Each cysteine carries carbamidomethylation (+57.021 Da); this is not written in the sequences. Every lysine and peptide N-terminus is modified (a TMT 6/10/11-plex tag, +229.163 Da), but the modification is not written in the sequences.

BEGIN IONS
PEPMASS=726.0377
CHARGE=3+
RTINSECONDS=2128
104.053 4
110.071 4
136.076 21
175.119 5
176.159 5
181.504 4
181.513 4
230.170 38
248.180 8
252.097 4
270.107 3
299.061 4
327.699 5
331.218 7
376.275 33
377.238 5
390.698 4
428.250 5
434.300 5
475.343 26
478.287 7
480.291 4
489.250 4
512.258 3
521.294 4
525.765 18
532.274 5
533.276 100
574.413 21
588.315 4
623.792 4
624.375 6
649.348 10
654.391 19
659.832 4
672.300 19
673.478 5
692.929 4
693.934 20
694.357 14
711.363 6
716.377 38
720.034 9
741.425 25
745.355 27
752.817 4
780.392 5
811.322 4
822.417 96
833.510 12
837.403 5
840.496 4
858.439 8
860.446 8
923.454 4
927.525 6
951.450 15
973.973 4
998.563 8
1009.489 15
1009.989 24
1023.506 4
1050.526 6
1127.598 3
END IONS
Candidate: TSDPDIYAGGDCVVVK with a sodium ion in place of a proton (+21.982 Da) (unlocalised), probability 0.90
Observed mass: 2175.091 Da
What each peak is: 533.276 -> b(3)+ | 822.417 -> y(13)++ | 230.170 -> cleaved tag | 716.377 -> y(11)++ | 376.275 -> y(1)+ | 745.355 -> b(5)+ | 475.343 -> y(2)+ | 574.413 -> y(3)+ | 136.076 -> immonium Y | 833.510 -> y(5)+ | 720.034 -> precursor-H2O+++ | 858.439 -> b(6)+ | 331.218 -> b(1)+ | 673.478 -> y(4)+ | 659.832 -> y(10)++

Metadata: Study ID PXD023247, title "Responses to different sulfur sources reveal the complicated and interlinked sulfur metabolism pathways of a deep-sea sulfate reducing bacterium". The sample is from Oceanidesulfovibrio marinus. The sample: run type: fraction series; strain: CS1; material: cells. Proteolysis was carried out with trypsin. Acquired on Q Exactive Plus with HCD.